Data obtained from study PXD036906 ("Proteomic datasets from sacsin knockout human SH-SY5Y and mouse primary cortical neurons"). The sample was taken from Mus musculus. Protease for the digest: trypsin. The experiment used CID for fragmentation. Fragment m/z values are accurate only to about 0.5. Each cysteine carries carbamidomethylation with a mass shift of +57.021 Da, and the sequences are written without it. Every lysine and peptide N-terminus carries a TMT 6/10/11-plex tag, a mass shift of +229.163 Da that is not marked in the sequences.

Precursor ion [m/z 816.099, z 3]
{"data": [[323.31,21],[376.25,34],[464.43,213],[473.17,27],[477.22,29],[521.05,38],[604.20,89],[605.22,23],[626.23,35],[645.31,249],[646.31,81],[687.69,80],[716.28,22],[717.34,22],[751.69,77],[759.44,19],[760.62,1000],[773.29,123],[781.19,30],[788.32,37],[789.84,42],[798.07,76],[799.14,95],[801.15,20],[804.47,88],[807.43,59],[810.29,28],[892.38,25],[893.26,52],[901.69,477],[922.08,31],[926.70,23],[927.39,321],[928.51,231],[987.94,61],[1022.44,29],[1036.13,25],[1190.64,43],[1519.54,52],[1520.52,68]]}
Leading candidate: SSSLPSASGDSSNLPNAPATK 90%
Modifications: only the fixed ones; Formula: C97[13C]8H174N26[15N]2O38; Theoretical neutral mass: 2445.2753 Da; Share of listed intensity explained: 74%; Measured neutral mass: 2445.275 Da; Residues whose order the peaks leave open: S1-L4, P5-S6, A7-L14, P15-N16, P18-A19
Matched peaks:
323.31,y4²⁺
376.25,y1
464.43,y7²⁺
473.17,b3-H2O
477.22,y2
604.20,b4
605.22,b4 iso1
645.31,y4
646.31,y4 iso1
716.28,y5
760.62,b14²⁺
788.32,b6
810.29,prec-H2O³⁺
892.38,b17-H2O²⁺
901.69,b17²⁺
922.08,y17²⁺
927.39,y7
928.51,y7 iso1
1036.13,b20²⁺
1519.54,b14